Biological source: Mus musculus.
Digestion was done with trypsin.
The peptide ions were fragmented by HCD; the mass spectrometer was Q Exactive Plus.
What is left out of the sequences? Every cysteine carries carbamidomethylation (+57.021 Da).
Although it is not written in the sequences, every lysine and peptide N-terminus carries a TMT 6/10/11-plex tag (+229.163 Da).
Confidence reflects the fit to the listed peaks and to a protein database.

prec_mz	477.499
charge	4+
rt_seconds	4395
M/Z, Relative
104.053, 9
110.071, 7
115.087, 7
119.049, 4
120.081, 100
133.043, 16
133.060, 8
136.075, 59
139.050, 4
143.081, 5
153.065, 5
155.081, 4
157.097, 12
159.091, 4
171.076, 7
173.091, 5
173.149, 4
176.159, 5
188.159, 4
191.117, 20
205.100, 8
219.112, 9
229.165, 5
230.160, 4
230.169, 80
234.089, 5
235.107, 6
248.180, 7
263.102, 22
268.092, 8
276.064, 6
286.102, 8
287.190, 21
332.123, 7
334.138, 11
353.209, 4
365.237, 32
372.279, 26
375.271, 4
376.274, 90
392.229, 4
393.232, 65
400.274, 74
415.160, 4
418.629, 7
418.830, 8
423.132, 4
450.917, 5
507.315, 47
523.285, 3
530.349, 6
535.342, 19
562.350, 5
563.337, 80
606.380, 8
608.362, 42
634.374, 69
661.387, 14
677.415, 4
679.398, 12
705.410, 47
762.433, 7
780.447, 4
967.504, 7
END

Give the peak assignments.
- y1 +K, 376.274
- y2 +M, 507.315
- y3 +T, 608.362
- y4 +A, 679.398
- y5 +T, 780.447
- b1 +G, 287.190
- b2 +L, 400.274
- b3 +Y, 563.337
- b4 +A, 634.374
- b5 +A, 705.410
- b7 +FD, 967.504
- y4-H2O, 661.387
- y5-H2O, 762.433
- a2, 372.279
- a3, 535.342
- a4, 606.380
- a5, 677.415
- int. AA-CO, 115.087
- int. AA, 143.081
- int. TA-H2O, 155.081
- int. TA, 173.091
- int. AF-CO, 191.117
- int. AF, 219.112
- int. YA, 235.107
- int. FD, 263.102
- int. DC, 276.064
- int. AFD, 334.138
- int. FDC, 423.132
- imm(M), 104.053
- imm(F), 120.081
- imm(C(cam)), 133.043
- imm(Y), 136.075
- cleaved tag, 230.169

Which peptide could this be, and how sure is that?
GLYAAFDCTATMK
Confidence in the match: 0.99

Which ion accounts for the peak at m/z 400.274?
Assignment for m/z 400.274: b2, i.e. the first 2 residues (GL), charge 1+.

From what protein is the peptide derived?
Pyruvate carboxylase, mitochondrial (Pc, Q05920), residues 843 to 855; the same sequence is also encoded elsewhere (other genes: 1).

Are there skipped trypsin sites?
None were missed.